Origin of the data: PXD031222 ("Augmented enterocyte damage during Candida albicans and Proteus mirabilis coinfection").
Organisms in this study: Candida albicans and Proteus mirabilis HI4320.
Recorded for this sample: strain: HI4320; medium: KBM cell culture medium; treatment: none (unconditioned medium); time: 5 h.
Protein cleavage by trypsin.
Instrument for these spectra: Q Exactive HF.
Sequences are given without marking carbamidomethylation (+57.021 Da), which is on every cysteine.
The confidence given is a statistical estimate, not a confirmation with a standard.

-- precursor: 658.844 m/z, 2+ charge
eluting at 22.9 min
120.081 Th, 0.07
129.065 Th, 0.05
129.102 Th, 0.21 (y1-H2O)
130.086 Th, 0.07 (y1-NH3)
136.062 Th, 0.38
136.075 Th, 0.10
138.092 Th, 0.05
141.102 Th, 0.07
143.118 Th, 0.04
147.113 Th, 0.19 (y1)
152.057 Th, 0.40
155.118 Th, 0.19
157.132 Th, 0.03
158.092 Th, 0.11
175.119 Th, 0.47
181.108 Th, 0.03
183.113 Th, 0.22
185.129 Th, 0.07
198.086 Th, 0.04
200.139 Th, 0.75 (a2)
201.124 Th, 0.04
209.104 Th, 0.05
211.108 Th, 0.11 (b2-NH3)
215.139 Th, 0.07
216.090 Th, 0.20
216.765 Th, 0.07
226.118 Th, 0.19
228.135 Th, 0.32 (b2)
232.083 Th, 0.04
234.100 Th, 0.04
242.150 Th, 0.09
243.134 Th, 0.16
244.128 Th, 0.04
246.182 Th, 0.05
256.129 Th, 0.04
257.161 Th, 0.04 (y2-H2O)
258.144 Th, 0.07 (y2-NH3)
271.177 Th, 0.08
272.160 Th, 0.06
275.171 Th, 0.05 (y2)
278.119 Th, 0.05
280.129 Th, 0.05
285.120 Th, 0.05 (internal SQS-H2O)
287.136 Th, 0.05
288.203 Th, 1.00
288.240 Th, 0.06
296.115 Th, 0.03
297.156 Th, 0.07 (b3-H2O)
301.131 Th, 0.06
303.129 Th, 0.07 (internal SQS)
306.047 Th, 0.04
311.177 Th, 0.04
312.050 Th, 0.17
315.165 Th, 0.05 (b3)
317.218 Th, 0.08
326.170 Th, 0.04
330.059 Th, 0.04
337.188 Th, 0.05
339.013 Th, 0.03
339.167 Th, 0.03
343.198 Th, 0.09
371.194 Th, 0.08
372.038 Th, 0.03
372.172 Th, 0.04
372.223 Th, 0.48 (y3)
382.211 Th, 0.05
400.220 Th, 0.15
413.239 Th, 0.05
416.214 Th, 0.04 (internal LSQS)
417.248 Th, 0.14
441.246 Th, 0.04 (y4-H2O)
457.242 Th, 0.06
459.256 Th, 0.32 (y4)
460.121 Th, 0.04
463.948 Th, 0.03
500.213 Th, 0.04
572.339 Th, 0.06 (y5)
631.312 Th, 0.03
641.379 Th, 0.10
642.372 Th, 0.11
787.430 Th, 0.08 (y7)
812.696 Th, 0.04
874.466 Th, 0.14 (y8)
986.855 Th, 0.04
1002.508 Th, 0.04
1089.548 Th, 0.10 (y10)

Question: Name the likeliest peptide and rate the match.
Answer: NLSQSSQISPQK - secure, 99%